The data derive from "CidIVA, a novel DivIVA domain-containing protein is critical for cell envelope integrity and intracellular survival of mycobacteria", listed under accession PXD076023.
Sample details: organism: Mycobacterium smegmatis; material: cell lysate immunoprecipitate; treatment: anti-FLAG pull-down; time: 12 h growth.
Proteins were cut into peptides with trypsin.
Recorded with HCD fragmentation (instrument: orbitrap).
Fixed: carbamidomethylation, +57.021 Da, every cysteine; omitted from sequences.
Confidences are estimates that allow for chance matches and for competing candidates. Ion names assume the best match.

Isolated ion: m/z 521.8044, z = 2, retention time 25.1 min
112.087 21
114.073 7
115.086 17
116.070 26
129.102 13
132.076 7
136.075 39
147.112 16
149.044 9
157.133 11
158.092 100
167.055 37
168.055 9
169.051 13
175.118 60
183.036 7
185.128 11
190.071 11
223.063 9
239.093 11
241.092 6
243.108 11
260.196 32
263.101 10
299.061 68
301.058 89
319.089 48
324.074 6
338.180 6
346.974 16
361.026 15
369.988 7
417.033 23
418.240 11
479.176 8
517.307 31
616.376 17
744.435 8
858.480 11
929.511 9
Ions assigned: 112.087 (immonium R-NH3), 157.133 (a2), 158.092 (y1-NH3), 175.118 (y1), 185.128 (b2), 418.240 (y4), 517.307 (y5), 616.376 (y6), 744.435 (y7), 858.480 (y8), 929.511 (y9)
Candidates:
1. IANQVVAATR | 0.99
Theoretical neutral mass: 1041.5931 Da
Precursor mass error: +1.1 ppm
Explained intensity: 34%
Cleavages seen: 7 of 9
Precursor neutral mass: 1041.594 Da
Order not fixed by the main ion series: A7-T9